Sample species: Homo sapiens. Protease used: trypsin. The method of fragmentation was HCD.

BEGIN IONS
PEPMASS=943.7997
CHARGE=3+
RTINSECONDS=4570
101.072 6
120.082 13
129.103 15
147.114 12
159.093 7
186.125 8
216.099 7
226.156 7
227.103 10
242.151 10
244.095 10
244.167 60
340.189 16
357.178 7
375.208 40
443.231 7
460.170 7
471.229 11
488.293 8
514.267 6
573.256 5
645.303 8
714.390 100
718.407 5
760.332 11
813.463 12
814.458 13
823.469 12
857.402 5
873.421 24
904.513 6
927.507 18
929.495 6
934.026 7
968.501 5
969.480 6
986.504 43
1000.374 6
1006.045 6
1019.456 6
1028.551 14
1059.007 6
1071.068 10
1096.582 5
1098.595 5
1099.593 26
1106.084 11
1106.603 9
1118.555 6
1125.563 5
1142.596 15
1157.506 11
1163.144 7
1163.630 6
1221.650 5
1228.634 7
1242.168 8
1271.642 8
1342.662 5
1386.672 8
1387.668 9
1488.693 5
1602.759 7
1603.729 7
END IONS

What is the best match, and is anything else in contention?
1. GKEQAMDLIIQDTDENTNVPEIMPK - very high, 99%

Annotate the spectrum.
{"147.114": "y1 +K", "244.167": "y2 +P", "375.208": "y3 +M", "488.293": "y4 +I", "714.390": "y6 +PE", "813.463": "y7 +V", "927.507": "y8 +N", "1028.551": "y9 +T", "1142.596": "y10 +N", "1271.642": "y11 +E", "1386.672": "y12 +D", "1602.759": "y14 +DT", "186.125": "b2 +GK", "443.231": "b4 +EQ", "514.267": "b5 +A", "645.303": "b6 +M", "760.332": "b7 +D", "873.421": "b8 +L", "986.504": "b9 +I", "1099.593": "b10 +I", "1342.662": "b12 +QD", "129.103": "y1-H2O", "226.156": "y2-H2O", "1125.563": "y10-NH3", "857.402": "y15-NH3++", "968.501": "b9-H2O", "969.480": "b9-NH3", "216.099": "NT internal", "227.103": "PE internal", "242.151": "IQ internal", "244.095": "QD internal", "340.189": "PEI internal", "357.178": "IQD internal", "460.170": "QDTD internal", "471.229": "PEIM internal", "101.072": "immonium Q", "1387.668": "y12 13C"}

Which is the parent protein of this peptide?
Centriolar coiled-coil protein of 110 kDa (CCP110, O43303), residues 403 to 427.